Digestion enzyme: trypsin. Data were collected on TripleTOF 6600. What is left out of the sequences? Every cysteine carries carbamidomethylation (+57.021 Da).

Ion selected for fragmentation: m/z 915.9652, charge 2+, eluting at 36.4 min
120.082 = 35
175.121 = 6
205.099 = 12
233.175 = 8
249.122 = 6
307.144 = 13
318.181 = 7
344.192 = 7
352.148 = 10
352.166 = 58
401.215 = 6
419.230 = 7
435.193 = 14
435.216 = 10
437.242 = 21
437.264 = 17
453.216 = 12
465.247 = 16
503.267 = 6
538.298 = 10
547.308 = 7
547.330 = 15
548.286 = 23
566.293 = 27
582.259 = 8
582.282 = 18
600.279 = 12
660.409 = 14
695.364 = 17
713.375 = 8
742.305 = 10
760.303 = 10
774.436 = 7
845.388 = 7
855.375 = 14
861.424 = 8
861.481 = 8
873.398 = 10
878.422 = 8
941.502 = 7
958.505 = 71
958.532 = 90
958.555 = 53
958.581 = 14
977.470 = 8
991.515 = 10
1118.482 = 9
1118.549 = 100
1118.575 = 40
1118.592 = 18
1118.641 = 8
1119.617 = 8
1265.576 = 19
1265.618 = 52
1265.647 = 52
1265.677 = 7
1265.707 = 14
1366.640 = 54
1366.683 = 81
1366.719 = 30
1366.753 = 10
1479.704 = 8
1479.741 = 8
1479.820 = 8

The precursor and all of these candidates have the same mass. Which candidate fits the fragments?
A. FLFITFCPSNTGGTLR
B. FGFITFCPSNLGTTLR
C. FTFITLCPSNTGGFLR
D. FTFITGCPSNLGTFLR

B, which is FGFITFCPSNLGTTLR. A count of matched b and y ions gives 1 for A, 16 for B, 2 for C and 2 for D.

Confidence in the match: 99%
Annotation: y9 at 958.532 | y12 at 1366.683 | b3 at 352.166 | y11 at 1265.618 | y10 at 1118.575 | Imm-F at 120.082 | b5 at 566.293 | b5-H2O at 548.286 | b6-H2O at 695.364 | b4 at 465.247 | y5 at 547.330 | b7-H2O at 855.375 | y6 at 660.409 | b2 at 205.099 | b7 at 873.398 | b6 at 713.375 | y13 at 1479.741 | y8 at 861.481 | internal GFIT at 419.230 | y9-NH3 at 941.502 | internal GFI at 318.181 | y7 at 774.436 | y1 at 175.121 | internal TF at 249.122